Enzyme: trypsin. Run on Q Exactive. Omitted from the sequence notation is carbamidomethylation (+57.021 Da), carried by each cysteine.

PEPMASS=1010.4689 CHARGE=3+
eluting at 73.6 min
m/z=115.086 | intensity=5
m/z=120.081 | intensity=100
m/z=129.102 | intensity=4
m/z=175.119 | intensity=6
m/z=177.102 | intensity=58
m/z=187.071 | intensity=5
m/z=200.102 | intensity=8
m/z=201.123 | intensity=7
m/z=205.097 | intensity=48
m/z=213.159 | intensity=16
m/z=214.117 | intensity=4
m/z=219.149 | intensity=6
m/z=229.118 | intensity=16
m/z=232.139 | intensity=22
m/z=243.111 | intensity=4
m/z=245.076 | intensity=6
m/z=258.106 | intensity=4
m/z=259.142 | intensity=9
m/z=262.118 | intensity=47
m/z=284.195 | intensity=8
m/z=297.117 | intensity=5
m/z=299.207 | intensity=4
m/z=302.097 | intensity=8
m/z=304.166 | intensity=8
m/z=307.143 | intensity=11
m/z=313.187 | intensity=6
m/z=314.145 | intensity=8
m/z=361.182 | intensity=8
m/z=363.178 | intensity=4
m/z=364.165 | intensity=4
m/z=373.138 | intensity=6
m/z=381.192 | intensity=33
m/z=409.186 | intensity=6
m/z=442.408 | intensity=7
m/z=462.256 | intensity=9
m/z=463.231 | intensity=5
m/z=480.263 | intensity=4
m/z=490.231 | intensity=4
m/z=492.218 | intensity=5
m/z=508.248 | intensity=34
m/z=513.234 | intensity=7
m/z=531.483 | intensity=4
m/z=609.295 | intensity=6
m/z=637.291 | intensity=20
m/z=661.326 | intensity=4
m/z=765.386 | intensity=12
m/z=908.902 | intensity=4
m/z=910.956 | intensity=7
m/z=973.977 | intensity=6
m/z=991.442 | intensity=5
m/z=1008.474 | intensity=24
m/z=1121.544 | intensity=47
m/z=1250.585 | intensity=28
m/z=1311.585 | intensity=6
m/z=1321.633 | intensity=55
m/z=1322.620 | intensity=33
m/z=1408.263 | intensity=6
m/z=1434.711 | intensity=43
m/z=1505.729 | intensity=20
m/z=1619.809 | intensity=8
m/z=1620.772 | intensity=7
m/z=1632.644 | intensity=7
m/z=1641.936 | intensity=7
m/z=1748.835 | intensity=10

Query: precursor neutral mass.
With 1.00728 as the proton mass, (m/z − 1.00728) × 3 = 3028.385 Da.

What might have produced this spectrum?
GFGFVEMADEGAAQNAIAELNEKEFEGR
Certainty: 0.99

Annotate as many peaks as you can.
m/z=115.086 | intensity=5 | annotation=?
m/z=120.081 | intensity=100 | annotation=immonium F
m/z=129.102 | intensity=4 | annotation=?
m/z=175.119 | intensity=6 | annotation=y1
m/z=177.102 | intensity=58 | annotation=a2
m/z=187.071 | intensity=5 | annotation=int. AD
m/z=200.102 | intensity=8 | annotation=int. AQ
m/z=201.123 | intensity=7 | annotation=int. VE-CO
m/z=205.097 | intensity=48 | annotation=b2
m/z=213.159 | intensity=16 | annotation=?
m/z=214.117 | intensity=4 | annotation=?
m/z=219.149 | intensity=6 | annotation=?
m/z=229.118 | intensity=16 | annotation=int. VE
m/z=232.139 | intensity=22 | annotation=y2
m/z=243.111 | intensity=4 | annotation=?
m/z=245.076 | intensity=6 | annotation=int. DE
m/z=258.106 | intensity=4 | annotation=int. EGA
m/z=259.142 | intensity=9 | annotation=?
m/z=262.118 | intensity=47 | annotation=b3
m/z=284.195 | intensity=8 | annotation=?
m/z=297.117 | intensity=5 | annotation=?
m/z=299.207 | intensity=4 | annotation=?
m/z=302.097 | intensity=8 | annotation=int. DEG
m/z=304.166 | intensity=8 | annotation=int. GFV
m/z=307.143 | intensity=11 | annotation=?
m/z=313.187 | intensity=6 | annotation=?
m/z=314.145 | intensity=8 | annotation=int. AQN
m/z=361.182 | intensity=8 | annotation=y3
m/z=363.178 | intensity=4 | annotation=?
m/z=364.165 | intensity=4 | annotation=?
m/z=373.138 | intensity=6 | annotation=?
m/z=381.192 | intensity=33 | annotation=a4
m/z=409.186 | intensity=6 | annotation=b4
m/z=442.408 | intensity=7 | annotation=?
m/z=462.256 | intensity=9 | annotation=?
m/z=463.231 | intensity=5 | annotation=?
m/z=480.263 | intensity=4 | annotation=?
m/z=490.231 | intensity=4 | annotation=y4-H2O
m/z=492.218 | intensity=5 | annotation=?
m/z=508.248 | intensity=34 | annotation=b5
m/z=513.234 | intensity=7 | annotation=?
m/z=531.483 | intensity=4 | annotation=?
m/z=609.295 | intensity=6 | annotation=?
m/z=637.291 | intensity=20 | annotation=b6
m/z=661.326 | intensity=4 | annotation=y11^2+
m/z=765.386 | intensity=12 | annotation=y6
m/z=908.902 | intensity=4 | annotation=?
m/z=910.956 | intensity=7 | annotation=?
m/z=973.977 | intensity=6 | annotation=y18^2+
m/z=991.442 | intensity=5 | annotation=y8-NH3
m/z=1008.474 | intensity=24 | annotation=y8
m/z=1121.544 | intensity=47 | annotation=y9
m/z=1250.585 | intensity=28 | annotation=y10
m/z=1311.585 | intensity=6 | annotation=?
m/z=1321.633 | intensity=55 | annotation=y11
m/z=1322.620 | intensity=33 | annotation=?
m/z=1408.263 | intensity=6 | annotation=?
m/z=1434.711 | intensity=43 | annotation=y12
m/z=1505.729 | intensity=20 | annotation=?
m/z=1619.809 | intensity=8 | annotation=y14
m/z=1620.772 | intensity=7 | annotation=?
m/z=1632.644 | intensity=7 | annotation=?
m/z=1641.936 | intensity=7 | annotation=?
m/z=1748.835 | intensity=10 | annotation=?

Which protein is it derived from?
RRM domain-containing protein (HMPREF9195_00380, A0AA87TFL9, Treponema medium), residues 45 to 72.

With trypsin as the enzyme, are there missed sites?
The peptide has 1, after K23.